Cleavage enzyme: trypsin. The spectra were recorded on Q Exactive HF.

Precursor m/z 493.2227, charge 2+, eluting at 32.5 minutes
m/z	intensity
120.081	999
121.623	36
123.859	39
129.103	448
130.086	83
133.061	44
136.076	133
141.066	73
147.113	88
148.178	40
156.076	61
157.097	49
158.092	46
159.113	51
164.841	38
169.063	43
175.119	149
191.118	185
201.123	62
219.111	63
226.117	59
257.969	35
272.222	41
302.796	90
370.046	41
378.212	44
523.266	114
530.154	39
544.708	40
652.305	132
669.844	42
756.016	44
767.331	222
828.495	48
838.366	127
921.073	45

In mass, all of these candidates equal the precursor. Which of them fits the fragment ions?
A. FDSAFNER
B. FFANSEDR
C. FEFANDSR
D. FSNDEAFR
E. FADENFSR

E, that is, FADENFSR.

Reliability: 0.99
Annotation:
- imm. F, 120.081
- y1-NH3, 158.092
- y1, 175.119
- a2, 191.118
- b2, 219.111
- y4, 523.266
- y5, 652.305
- y6, 767.331
- y7, 838.366